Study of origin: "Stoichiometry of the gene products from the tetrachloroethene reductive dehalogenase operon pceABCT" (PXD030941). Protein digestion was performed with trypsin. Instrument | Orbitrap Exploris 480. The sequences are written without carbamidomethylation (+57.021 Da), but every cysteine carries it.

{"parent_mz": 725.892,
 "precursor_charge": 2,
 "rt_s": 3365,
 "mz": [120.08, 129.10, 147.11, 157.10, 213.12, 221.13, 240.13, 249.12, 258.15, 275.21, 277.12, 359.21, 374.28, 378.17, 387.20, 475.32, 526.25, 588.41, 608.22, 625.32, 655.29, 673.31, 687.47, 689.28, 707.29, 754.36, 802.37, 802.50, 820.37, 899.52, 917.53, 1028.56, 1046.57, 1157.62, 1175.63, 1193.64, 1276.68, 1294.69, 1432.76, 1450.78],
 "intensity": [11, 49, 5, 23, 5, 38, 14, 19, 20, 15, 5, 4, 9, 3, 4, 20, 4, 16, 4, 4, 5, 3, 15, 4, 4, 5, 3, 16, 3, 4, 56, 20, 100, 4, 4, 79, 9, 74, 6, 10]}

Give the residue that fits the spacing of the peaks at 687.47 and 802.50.
Taking the difference yields 115.03, in agreement with aspartate (D), residue mass 115.03.

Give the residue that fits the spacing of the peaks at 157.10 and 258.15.
The step is 101.05; threonine (T) has residue mass 101.05 and matches it.

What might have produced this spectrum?
* GVTFEDDVLTVKK (0.99)

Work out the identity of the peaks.
m/z 147.11: y_1
m/z 275.21: y_2
m/z 374.28: y_3
m/z 475.32: y_4
m/z 588.41: y_5
m/z 687.47: y_6
m/z 802.50: y_7
m/z 917.53: y_8
m/z 1046.57: y_9
m/z 1193.64: y_10
m/z 1294.69: y_11
m/z 157.10: b_2
m/z 258.15: b_3
m/z 899.52: y_8-H2O
m/z 1028.56: y_9-H2O
m/z 1175.63: y_10-H2O
m/z 1276.68: y_11-H2O
m/z 240.13: b_3-H2O
m/z 387.20: b_4-H2O
m/z 129.10: a_2
m/z 1450.78: prec
m/z 221.13: TF-CO internal
m/z 249.12: TF internal
m/z 277.12: FE internal
m/z 378.17: TFE internal
m/z 120.08: Imm-F

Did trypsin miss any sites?
Missed cleavage count: 1; located after K12.

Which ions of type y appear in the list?
y1, y2, y3, y4, y5, y6, y7, y8, y9, y10 and y11.

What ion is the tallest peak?
You are looking at y_9 at m/z 1046.57, which corresponds to the last 9 residues (EDDVLTVKK), charge 1+.

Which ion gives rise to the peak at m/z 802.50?
The peak at m/z 802.50 is assigned to y_7, which represents the last 7 residues (DVLTVKK), charge 1+.